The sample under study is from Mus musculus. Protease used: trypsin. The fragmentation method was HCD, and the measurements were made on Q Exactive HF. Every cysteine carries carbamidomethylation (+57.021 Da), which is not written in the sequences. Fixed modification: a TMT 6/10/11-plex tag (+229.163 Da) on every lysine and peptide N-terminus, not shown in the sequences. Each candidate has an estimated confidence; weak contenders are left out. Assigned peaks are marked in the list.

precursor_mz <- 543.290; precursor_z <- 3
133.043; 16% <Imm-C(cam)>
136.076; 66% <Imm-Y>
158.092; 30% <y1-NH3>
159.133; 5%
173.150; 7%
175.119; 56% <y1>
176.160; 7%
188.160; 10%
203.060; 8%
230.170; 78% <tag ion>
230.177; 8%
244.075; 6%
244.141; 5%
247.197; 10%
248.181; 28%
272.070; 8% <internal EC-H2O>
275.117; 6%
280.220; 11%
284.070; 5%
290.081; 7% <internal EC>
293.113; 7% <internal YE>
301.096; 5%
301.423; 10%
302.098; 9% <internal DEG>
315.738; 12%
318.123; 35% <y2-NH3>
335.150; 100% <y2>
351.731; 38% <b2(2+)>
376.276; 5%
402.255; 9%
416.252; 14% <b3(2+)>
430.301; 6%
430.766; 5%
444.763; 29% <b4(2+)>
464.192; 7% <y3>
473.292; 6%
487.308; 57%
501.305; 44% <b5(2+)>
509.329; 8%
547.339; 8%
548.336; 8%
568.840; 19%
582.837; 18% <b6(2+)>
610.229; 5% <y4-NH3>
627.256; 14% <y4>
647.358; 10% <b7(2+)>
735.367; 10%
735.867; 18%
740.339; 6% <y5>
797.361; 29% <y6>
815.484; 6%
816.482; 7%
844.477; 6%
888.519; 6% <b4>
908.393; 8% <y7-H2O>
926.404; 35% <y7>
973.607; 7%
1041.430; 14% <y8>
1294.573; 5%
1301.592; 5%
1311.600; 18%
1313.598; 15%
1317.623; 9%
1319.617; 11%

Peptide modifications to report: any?
No, none.

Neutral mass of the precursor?
1626.848 Da, obtained as 3 × (m/z − 1.00728).

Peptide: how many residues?
The peptide has 9 residues.

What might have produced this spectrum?
KDEGLYECR (prob. 0.99)

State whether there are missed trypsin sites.
Yes, 1: after K1.

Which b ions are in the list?
b2, b3, b4, b5, b6 and b7.